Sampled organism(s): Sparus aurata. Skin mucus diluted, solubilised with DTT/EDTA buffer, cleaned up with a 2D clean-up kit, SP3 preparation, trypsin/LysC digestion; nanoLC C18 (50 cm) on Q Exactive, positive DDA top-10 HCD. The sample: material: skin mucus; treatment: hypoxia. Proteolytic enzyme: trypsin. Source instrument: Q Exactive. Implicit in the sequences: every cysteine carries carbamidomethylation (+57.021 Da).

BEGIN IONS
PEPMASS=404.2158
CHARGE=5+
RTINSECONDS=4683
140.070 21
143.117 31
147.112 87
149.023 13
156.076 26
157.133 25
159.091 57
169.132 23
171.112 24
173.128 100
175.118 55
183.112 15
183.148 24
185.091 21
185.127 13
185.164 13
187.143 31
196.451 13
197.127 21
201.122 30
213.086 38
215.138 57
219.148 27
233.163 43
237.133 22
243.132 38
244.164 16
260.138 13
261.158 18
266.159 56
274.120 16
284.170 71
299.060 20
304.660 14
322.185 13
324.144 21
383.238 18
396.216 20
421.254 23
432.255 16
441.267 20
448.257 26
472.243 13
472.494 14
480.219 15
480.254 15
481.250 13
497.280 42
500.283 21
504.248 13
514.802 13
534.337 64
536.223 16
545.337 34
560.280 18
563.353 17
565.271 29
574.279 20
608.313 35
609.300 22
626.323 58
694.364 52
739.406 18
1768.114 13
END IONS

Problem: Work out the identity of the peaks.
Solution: 147.112 -> y1+ | 159.091 -> W immonium | 215.138 -> a2+ | 243.132 -> b2+ | 266.159 -> y2-H2O+ | 284.170 -> y2+ | 304.660 -> y5-H2O++ | 383.238 -> y3+ | 480.219 -> int. ENVH | 480.254 -> y4-NH3+ | 497.280 -> y4+ | 504.248 -> b8++ | 608.313 -> y5-H2O+ | 609.300 -> y5-NH3+ | 626.323 -> y5+ | 739.406 -> y6+

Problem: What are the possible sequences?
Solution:
* IETWHKPDLGTIENVHK (high, 99%)

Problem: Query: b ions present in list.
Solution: b2 and b8.

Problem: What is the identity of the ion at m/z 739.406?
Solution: Identity of m/z 739.406: y6+ - the last 6 residues (IENVHK), charge 1+.

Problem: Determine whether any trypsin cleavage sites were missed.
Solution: Missed cleavages: none.

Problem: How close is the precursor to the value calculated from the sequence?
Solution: Computed m/z 404.2159, giving -0.1 ppm error.